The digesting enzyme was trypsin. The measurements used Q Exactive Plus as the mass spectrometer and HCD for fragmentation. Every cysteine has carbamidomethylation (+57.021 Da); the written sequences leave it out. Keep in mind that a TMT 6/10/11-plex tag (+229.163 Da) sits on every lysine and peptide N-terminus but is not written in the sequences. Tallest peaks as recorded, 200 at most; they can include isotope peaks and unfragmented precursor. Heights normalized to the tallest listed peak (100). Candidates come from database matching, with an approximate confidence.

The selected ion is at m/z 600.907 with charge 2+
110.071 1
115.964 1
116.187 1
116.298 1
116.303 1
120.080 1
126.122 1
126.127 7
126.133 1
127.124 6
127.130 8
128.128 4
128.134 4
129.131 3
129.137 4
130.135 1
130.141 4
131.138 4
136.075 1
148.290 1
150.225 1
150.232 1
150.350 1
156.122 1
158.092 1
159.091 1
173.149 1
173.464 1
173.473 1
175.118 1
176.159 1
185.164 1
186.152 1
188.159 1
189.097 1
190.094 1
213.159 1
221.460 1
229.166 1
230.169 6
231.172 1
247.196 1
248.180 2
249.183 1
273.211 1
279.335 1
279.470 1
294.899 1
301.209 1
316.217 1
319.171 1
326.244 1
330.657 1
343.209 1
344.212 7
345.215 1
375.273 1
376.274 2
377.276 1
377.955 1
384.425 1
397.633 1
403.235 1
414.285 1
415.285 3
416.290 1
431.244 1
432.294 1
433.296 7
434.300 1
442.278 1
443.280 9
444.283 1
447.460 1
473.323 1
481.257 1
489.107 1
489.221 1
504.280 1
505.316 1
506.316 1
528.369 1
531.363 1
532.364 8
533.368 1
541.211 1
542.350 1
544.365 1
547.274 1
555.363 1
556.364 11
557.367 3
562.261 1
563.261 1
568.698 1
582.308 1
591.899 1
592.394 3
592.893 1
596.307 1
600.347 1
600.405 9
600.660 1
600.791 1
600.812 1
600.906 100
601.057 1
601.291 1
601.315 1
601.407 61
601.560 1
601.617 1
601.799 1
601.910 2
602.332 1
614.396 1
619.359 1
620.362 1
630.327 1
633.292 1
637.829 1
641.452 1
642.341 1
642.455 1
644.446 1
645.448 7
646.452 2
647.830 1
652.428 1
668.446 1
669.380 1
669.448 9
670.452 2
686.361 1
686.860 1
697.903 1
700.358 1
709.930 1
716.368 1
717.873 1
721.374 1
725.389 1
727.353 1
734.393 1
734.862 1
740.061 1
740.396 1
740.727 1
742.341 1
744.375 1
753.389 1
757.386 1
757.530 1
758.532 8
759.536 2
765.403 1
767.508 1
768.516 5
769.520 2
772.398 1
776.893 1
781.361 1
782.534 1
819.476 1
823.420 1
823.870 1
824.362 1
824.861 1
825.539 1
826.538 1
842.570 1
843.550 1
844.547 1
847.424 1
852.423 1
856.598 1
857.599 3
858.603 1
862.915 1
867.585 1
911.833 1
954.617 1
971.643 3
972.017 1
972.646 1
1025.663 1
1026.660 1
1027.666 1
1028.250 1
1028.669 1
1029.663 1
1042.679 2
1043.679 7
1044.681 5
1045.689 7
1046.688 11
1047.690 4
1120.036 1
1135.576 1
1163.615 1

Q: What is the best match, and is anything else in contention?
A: NVLIVGK, probability 99%

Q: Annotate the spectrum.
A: 600.906 [precursor++], 556.364 [b3+], 669.448 [b4+], 443.280 [b2+], 758.532 [y5+], 532.364 [y3+], 127.130 [tag reporter], 645.448 [y4+], 126.127 [tag reporter], 344.212 [b1+], 433.296 [y2+], 230.169 [intact tag], 127.124 [tag reporter], 768.516 [b5+], 129.137 [tag reporter], 131.138 [tag reporter], 128.128 [tag reporter], 128.134 [tag reporter], 130.141 [tag reporter], 129.131 [tag reporter], 415.285 [a2+], 592.394 [precursor-NH3++], 857.599 [y6+], 557.367 [b3+ isotope], 759.536 [y5+ isotope], 376.274 [y1+], 670.452 [b4+ isotope], 646.452 [y4+ isotope], 769.520 [b5+ isotope], 533.368 [y3+ isotope], 444.283 [b2+ isotope], 592.893 [precursor-NH3++ isotope], 858.603 [y6+ isotope], 434.300 [y2+ isotope], 825.539 [b6+], 316.217 [a1+], 528.369 [a3+], 641.452 [a4+], 591.899 [precursor-H2O++], 345.215 [b1+ isotope], 231.172 [intact tag isotope], 416.290 [a2+ isotope], 130.135 [tag reporter], 826.538 [b6+ isotope], 642.455 [a4+ isotope], 377.276 [y1+ isotope], 126.122 [tag reporter], 326.244 [VLI internal], 213.159 [VL internal], 126.133 [tag reporter], 185.164 [VL-CO internal]

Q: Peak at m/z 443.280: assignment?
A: m/z 443.280 is identified as b2+, representing the first 2 residues (NV), charge 1+.